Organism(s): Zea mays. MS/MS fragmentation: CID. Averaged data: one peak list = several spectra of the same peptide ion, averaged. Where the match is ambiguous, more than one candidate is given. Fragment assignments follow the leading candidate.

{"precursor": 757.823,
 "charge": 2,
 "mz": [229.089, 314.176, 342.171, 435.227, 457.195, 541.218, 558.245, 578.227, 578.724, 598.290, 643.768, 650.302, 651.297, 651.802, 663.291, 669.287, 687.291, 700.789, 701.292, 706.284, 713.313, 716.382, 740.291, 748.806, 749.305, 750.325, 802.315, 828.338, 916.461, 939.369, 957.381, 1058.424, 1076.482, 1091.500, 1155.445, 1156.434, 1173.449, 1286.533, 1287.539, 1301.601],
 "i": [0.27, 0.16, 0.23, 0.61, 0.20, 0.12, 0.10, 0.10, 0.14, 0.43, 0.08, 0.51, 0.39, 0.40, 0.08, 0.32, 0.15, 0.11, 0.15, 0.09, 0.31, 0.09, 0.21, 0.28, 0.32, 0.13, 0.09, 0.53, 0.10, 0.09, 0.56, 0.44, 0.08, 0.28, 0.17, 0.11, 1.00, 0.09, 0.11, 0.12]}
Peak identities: y_3 +PYR 435.227; y_4 +Y 598.290; y_5 +D 713.313; y_6 +D 828.338; y_7 +E 957.381; y_8 +T 1058.424; y_9 +D 1173.449; y_10 +I 1286.533; y_10(2+) 643.768; y_12(2+) +GG 700.789; b_3 +NGG 229.089; b_4 +I 342.171; b_5 +D 457.195; b_6 +T 558.245; b_8 +ED 802.315; y_7-H2O 939.369; y_9-H2O 1155.445; y_9-NH3 1156.434; y_9-H2O(2+) 578.227; b_6-NH3 541.218; a_4 314.176; parent-H2O(2+) 748.806; parent-NH3(2+) 749.305; y_9-H2O(2+) iso1 578.724; y_12(2+) iso1 701.292; y_10 iso1 1287.539
Sequence: NGGIDTEDDYPYR
ID confidence: 99%
Chemical formula: C64H91N17O26
Theoretical neutral mass: 1513.6321 Da
Explained intensity: 70%
Order taken from the database: P11-R13